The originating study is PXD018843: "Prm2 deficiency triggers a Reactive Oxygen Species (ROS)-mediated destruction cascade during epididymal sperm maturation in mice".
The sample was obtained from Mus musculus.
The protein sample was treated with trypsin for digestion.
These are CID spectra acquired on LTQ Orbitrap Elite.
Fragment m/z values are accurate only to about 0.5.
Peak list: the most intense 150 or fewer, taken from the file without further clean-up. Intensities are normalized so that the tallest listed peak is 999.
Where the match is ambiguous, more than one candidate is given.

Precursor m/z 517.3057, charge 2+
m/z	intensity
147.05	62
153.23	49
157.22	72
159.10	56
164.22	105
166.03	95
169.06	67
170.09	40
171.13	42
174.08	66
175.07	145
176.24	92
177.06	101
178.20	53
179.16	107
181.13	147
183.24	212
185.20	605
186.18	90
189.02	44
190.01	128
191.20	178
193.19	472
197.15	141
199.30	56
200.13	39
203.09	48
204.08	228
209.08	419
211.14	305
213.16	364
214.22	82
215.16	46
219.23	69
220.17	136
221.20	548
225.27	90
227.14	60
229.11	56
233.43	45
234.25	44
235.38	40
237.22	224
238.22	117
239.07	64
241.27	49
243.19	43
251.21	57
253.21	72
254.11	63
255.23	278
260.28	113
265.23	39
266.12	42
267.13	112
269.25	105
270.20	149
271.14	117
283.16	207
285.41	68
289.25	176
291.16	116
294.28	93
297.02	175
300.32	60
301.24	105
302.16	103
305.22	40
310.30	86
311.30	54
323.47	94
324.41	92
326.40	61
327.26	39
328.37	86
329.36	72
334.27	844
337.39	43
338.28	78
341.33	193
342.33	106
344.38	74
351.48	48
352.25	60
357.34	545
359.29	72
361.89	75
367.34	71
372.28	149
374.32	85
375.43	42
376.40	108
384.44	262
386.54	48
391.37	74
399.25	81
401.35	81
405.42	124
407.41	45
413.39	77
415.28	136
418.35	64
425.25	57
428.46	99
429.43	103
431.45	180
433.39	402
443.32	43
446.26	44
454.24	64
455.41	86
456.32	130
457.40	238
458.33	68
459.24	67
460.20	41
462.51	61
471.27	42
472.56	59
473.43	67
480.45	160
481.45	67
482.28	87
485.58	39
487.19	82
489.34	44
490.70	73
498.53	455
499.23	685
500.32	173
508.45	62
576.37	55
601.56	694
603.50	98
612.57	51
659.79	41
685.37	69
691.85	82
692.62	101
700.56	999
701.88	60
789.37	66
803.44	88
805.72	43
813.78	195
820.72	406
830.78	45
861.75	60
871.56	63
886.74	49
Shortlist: {"GYIVGINLGK": 0.95}
Mods: none
Molecular formula: C48H80N12O13
Explained intensity: 24%
Bonds covered: 4 of 9
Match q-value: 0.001
Protein match: Testis-specific serine/threonine-protein kinase 2 (Tssk2, O54863)
Residues whose order the peaks leave open: G1-Y2, G5-I6, N7-K10
Fragment matches: 193.19 a2 | 221.20 b2 | 300.32 y3-NH3 | 334.27 b3 | 413.39 y4-H2O | 415.28 b4-H2O | 431.45 y4 | 433.39 b4 | 601.56 y6 | 603.50 b6 | 700.56 y7 | 813.78 y8